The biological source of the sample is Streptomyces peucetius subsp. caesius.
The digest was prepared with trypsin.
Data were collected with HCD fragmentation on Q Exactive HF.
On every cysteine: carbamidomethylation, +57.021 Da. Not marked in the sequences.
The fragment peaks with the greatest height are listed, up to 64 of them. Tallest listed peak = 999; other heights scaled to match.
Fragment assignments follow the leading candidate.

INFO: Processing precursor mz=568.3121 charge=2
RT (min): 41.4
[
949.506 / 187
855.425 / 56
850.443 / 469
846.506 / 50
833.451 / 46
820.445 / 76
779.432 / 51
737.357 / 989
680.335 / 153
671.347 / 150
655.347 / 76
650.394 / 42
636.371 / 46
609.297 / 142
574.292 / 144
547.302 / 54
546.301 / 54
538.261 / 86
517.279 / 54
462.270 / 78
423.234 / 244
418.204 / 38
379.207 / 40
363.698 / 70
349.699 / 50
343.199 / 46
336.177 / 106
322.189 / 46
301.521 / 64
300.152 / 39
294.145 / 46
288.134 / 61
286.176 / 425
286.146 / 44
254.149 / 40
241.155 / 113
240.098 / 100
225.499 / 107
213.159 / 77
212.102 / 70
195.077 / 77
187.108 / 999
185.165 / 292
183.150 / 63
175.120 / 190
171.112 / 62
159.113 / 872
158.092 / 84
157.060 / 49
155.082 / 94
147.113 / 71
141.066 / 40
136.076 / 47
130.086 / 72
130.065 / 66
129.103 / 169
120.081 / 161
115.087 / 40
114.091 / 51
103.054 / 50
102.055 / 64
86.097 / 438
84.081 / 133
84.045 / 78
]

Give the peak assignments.
175.120,y1 +R
322.189,y2 +F
423.234,y3 +T
538.261,y4 +D
609.297,y5 +A
680.335,y6 +A
737.357,y7 +G
850.443,y8 +L
949.506,y9 +V
187.108,b2 +SV
286.176,b3 +V
158.092,y1-NH3
159.113,a2
171.112,int. LG
185.165,int. VL-CO
213.159,int. VL
86.097,L/I immonium
120.081,F immonium

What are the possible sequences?
SVVLGAADTFR, probability 99%

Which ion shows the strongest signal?
The ion b2 accounts for m/z 187.108: the first 2 residues (SV), charge 1+.